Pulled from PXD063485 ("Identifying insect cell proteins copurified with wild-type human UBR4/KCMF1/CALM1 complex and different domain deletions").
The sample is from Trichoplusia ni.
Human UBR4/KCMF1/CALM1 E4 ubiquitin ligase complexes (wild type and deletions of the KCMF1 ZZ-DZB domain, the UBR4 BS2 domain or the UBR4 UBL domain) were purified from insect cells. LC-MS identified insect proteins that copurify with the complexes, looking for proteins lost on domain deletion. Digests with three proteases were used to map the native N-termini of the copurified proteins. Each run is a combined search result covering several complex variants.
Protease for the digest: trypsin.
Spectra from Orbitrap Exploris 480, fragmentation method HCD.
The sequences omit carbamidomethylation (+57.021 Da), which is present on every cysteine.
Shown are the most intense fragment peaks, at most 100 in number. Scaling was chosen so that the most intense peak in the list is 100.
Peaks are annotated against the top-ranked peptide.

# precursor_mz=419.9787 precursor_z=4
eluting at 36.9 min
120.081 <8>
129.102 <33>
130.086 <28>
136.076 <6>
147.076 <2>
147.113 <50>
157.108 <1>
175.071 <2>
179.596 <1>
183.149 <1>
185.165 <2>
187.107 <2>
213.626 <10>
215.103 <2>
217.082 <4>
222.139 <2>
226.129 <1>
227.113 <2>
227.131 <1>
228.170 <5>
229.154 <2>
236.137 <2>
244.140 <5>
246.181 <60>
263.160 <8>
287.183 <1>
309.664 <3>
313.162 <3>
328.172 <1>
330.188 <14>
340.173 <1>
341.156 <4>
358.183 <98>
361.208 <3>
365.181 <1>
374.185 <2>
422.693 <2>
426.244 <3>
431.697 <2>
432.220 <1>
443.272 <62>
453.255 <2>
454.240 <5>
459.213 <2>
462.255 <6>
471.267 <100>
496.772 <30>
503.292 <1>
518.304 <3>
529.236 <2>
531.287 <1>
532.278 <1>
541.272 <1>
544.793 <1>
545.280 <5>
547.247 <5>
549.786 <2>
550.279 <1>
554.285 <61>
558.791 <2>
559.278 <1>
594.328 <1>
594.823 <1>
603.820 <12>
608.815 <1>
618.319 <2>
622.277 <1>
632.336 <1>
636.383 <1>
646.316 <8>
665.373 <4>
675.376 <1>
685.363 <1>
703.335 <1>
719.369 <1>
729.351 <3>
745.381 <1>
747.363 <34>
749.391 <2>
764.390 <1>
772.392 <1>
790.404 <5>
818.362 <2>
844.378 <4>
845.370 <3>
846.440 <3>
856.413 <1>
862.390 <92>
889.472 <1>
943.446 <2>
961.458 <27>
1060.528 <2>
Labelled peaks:
mz,ion
147.113,y1
246.181,y2
361.208,y3
462.255,y4
453.255,y8 2+
496.772,y9 2+
554.285,y10 2+
603.820,y11 2+
244.140,b2
358.183,b3
179.596,b3 2+
471.267,b4
236.137,b4 2+
685.363,b6
772.392,b7
558.791,b10 2+
129.102,y1-H2O
130.086,y1-NH3
228.170,y2-H2O
229.154,y2-NH3
545.280,y10-H2O 2+
226.129,b2-H2O
227.113,b2-NH3
340.173,b3-H2O
341.156,b3-NH3
454.240,b4-NH3
227.131,b4-H2O 2+
549.786,b10-H2O 2+
550.279,b10-NH3 2+
330.188,a3
443.272,a4
187.107,SV internal
215.103,VD internal
217.082,TD internal
432.220,SRTS internal
Peptide matches:
1. RSNLVDSRTSVTDVK (prob. 0.99)
Molecular formula: C68H121N23O26
Matched intensity: 68%
Cleavages seen: 11 of 14
Taxon: Trichoplusia ni
Stretches of unproven order: R1-S2, R8-S10